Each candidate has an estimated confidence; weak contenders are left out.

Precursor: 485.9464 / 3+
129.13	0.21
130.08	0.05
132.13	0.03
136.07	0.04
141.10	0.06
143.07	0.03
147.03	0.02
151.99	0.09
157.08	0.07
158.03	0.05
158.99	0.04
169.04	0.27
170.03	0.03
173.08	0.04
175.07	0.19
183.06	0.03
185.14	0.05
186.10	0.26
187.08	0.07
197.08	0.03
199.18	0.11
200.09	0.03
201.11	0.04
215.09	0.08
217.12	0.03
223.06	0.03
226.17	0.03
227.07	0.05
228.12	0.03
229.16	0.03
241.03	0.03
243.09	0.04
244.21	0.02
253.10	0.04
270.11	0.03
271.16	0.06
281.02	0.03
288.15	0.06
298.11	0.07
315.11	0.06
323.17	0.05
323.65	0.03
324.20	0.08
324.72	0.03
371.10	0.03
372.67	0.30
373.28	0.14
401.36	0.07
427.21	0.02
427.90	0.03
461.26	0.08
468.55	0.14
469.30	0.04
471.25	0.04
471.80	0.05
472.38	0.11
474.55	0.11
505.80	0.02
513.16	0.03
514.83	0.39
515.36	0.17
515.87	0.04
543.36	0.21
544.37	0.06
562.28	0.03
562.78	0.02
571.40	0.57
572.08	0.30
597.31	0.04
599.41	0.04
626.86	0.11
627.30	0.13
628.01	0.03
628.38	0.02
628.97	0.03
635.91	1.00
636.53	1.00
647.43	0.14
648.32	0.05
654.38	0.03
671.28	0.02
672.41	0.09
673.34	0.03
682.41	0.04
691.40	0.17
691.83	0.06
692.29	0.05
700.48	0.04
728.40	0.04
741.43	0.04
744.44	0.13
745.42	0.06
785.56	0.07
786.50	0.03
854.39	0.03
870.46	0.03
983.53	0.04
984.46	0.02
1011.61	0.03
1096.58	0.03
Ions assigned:
169.04	b2-NH3
175.07	y1
186.10	b2
288.15	y2
315.11	b3
401.36	y3
472.38	y4
514.83	y9²⁺
543.36	y5
544.37	y5 M+1
571.40	y10²⁺
626.86	y11-H2O²⁺
635.91	y11²⁺
671.28	b6
672.41	y6
673.34	y6 M+1
785.56	y7
786.50	y7 M+1
Best match: GQELSRLEAAILR
Confidence: firm
Other possibilities: none
Formula: C62H110N20O20
Cleavages seen: 10 of 12
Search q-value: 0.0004
Protein's organism: Homo sapiens
Observed mass: 1454.817 Da
Residues the ladder does not order: G1-Q2, S5-R6

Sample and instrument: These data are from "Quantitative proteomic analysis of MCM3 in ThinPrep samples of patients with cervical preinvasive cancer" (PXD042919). Organism: Homo sapiens. Sample conditions: material: cervical cytology cells (ThinPrep liquid-based sample); method: Orbitrap Fusion, DDA. Digestion protease: trypsin. Low-resolution MS/MS; allow 0.5 m/z on fragment masses.